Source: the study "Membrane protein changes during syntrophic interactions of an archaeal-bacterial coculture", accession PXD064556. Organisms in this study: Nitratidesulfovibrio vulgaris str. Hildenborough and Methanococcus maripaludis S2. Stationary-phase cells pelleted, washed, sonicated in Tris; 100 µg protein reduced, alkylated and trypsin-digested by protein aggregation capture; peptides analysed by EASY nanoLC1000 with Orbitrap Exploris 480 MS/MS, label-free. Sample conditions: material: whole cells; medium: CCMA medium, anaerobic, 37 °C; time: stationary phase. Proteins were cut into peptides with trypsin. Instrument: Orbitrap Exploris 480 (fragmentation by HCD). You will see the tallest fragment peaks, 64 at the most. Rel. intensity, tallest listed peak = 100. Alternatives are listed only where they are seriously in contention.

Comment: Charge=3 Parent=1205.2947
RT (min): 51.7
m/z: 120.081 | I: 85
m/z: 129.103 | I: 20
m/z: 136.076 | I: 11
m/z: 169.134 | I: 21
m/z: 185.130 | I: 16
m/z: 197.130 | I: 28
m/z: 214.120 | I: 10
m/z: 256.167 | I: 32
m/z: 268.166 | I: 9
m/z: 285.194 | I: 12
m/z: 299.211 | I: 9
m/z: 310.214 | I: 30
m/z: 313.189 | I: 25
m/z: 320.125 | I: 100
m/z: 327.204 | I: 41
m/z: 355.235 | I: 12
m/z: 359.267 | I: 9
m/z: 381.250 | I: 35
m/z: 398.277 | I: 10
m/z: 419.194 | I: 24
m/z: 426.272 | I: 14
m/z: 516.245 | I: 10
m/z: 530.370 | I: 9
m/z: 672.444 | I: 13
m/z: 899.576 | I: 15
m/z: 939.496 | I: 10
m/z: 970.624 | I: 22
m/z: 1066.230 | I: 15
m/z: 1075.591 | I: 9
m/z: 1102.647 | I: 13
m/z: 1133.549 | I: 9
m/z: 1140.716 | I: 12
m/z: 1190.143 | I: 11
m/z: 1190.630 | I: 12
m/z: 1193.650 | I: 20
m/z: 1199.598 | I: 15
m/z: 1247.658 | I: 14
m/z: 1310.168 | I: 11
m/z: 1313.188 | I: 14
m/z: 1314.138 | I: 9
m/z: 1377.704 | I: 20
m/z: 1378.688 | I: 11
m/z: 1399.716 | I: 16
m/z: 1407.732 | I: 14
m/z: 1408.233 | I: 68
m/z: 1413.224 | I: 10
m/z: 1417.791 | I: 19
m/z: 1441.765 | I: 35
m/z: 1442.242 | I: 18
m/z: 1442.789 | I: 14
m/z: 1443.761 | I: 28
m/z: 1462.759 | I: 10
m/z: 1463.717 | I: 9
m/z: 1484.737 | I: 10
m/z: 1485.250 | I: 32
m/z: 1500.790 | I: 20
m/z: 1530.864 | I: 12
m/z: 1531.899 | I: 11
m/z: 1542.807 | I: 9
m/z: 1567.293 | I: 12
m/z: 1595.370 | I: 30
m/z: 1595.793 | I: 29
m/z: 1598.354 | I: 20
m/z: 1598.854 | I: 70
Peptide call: IAAAVGYSGAEMDMNNFDIIISDISSEKQAILVK - 0.90
Mods: none
Molecular formula: C158H257N39O53S2
Calculated mass: 3612.8055 Da
Precursor error: +15.7 ppm
Matched intensity: 29%
Bond coverage: 9 of 33
Source protein: Glutamate N-acetyltransferase (argJ, P62065)
Protein positions: 317-350
Organism: Methanococcus maripaludis
Neutral mass: 3612.862 Da
Labelled peaks: 120.081 is immonium F, 129.103 is y(1)-H2O, 136.076 is immonium Y, 185.130 is b(2), 214.120 is int(AAA), 256.167 is b(3), 299.211 is a(4), 313.189 is int(QAI), 327.204 is b(4), 359.267 is y(3), 398.277 is a(5), 426.272 is b(5), 1102.647 is y(10), 1199.598 is parent-NH3^3+, 1417.791 is y(13), 1484.737 is y(27)^2+, 1485.250 is y(27)^2+ 13C, 1530.864 is y(14)